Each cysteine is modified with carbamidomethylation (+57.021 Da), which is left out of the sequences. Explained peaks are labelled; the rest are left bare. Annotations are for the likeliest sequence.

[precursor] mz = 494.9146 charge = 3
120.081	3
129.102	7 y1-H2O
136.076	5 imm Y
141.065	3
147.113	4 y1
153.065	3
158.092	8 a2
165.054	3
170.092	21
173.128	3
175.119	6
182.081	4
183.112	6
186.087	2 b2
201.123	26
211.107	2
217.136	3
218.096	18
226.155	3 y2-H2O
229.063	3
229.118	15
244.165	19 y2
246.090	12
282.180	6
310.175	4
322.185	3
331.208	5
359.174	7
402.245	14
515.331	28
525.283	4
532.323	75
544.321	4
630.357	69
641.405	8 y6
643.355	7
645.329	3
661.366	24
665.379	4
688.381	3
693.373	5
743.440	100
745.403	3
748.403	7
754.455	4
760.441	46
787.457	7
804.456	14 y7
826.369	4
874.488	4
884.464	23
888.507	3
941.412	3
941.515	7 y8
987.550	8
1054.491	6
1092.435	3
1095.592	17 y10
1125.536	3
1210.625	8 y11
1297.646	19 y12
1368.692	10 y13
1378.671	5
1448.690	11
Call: NASDGPHYGLNLPK (confidence 99%)
Modifications: none
Elemental formula: C65H99N19O21
Calculated mass: 1481.7263 Da
Mass error: -2.9 ppm
Cleavages seen: 9 of 13
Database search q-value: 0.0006
Measured neutral mass: 1481.722 Da
Peptide ends: one end was not made by the enzyme

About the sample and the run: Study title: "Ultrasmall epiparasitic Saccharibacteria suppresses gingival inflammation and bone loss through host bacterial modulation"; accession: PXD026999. Sample from Schaalia odontolytica. The study asks how association with the ultrasmall epibiont Saccharibacteria (TM7) changes its host bacterium Schaalia odontolytica XH001 and its ability to induce periodontal inflammation. Cell wall proteomes of XH001 cultures with and without the TM7 epibiont (5 biological replicates each) were compared by nanoLC-MS/MS. Experimental condition: material: cell wall; medium: brain heart infusion (BHI) broth; time: 24 h growth; extract: mutanolysin-released cell wall proteins. Protease used: trypsin. Data were collected on Orbitrap Fusion.